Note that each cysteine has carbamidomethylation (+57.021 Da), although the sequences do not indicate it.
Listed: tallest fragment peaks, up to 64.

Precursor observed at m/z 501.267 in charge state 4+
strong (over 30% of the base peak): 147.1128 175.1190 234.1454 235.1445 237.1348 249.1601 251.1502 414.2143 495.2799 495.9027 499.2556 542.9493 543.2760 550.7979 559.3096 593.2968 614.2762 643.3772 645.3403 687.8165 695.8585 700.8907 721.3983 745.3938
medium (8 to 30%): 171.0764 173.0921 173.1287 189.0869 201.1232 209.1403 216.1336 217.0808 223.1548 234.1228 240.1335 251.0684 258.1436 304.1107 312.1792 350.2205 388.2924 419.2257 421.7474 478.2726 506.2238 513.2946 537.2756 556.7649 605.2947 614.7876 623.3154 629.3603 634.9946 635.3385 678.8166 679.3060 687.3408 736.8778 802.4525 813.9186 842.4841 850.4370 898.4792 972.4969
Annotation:
mz,ion
147.1128,y1
419.2257,y4
629.3603,y6
842.4841,y8
421.7474,y8^2+
495.2799,y9^2+
559.3096,y10^2+
645.3403,y12^2+
695.8585,y13^2+
745.3938,y14^2+
813.9186,y15^2+
542.9493,y15^3+
634.9946,y17^3+
258.1436,y2-17
550.7979,y10-17^2+
736.8778,y14-17^2+
235.1445,a2
350.2205,internal LHV
414.2143,internal YLH
Candidates, best first:
1. VYLHVTGDQFGRPISGQK (prob. 99%)
Modifications: none
Elemental formula: C90H140N26O26
Probable second peptide in the scan: KFDDFEKDMISK, 3+, precursor 501.58. Ions: y2 234.1454, y4 478.2726, b4 506.2238, y5 593.2968, y7 850.4370

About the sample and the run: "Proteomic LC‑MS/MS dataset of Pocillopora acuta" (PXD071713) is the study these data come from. The sample material stems from Pocillopora acuta. Recorded for this sample: material: whole larvae (pool of 10); time: planula larva. The enzyme used for digestion was trypsin. Instrument used: Q Exactive HF. Fragmentation used: HCD.